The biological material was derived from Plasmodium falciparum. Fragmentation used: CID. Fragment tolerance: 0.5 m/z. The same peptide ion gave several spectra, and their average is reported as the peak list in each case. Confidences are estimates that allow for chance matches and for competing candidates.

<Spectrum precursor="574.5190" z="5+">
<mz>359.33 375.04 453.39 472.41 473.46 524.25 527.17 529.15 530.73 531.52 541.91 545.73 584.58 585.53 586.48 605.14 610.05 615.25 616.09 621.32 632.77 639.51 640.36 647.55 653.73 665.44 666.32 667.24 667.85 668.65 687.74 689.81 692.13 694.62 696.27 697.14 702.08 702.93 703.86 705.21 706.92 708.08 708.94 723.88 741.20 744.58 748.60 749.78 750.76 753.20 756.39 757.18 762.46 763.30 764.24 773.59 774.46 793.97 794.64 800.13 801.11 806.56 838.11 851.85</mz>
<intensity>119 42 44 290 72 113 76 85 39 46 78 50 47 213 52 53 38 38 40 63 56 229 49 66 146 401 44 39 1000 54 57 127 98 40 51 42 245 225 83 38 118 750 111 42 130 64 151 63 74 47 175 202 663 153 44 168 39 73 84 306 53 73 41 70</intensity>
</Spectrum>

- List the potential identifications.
  DSIHVPNIYKPQNKPEPYYLIVLK
Reliability: 0.99

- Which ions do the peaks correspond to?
  359.33 is y(3) | 472.41 is y(4) | 585.53 is y(5) | 748.60 is y(6) | 665.44 is y(16)^3 | 653.73 is b(17)^3 | 708.08 is b(18)^3 | 762.46 is b(19)^3 | 800.13 is b(20)^3 | 473.46 is y(4) M+1 | 586.48 is y(5) M+1 | 749.78 is y(6) M+1

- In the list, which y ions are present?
  y3, y4, y5, y6 and y16.